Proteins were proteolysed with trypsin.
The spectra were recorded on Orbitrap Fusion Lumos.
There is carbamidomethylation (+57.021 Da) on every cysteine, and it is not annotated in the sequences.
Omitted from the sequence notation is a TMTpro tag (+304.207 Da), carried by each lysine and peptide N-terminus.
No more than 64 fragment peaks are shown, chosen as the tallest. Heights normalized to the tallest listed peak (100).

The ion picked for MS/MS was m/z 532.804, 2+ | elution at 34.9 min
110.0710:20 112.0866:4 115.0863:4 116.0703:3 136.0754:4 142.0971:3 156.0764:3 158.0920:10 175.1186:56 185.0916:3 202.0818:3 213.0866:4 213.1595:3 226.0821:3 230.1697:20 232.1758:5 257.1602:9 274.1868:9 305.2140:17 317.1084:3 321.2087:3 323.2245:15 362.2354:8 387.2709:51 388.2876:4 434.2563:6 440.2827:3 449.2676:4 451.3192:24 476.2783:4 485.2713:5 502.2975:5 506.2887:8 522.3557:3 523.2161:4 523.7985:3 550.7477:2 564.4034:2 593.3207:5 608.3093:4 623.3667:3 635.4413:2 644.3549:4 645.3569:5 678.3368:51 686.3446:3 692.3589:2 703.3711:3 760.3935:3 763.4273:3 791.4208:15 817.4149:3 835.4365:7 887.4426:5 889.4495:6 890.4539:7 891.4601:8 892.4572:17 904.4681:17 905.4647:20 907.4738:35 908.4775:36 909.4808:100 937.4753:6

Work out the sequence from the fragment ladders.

In neutral form, the 2+ precursor at m/z 532.804 has a mass of 1063.593 Da.

y ladder (C-terminus first), start = water + proton (19.018):
y1 175.1186: +156.1008 = R
y2 274.1868: +99.0682 = V
y3 387.2709: +113.0841 = L/I
y4 502.2975: +115.0266 = D
y6 703.3711: +201.0736 = a mass that would fit N + S
Taking the last y ion from MH+ leaves 361.23 = G with the terminal +304.21

b ions in order from the N-terminus, measured from a proton (1.007):
b1 362.2354: +361.2281 = G with the terminal +304.21
b2 476.2783: +114.0429 = N
b4 678.3368: +202.0585 = a mass that would fit A + M, or D + S
b5 791.4208: +113.0840 = L/I
From the last b ion to the whole peptide (MH+ - H2O): 255.17 = a mass that would fit R + V

b 476.2783 plus y 502.2975 differs from the neutral mass plus two protons by 87.03 = S

Result: GNSDIVR, 1063.595 Da (calculated). The mass differences alone cannot distinguish L from I.

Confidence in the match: confident
Matched peaks:
- 175.1186: y1
- 274.1868: y2
- 387.2709: y3
- 502.2975: y4
- 703.3711: y6
- 362.2354: b1
- 476.2783: b2
- 678.3368: b4
- 791.4208: b5
- 158.0920: y1-NH3
- 257.1602: y2-NH3
- 485.2713: y4-NH3
- 686.3446: y6-NH3
- 763.4273: a5
- 523.7985: precursor-H2O++
- 317.1084: int. NSD
- 112.0866: R-NH3 immonium
- 305.2140: whole tag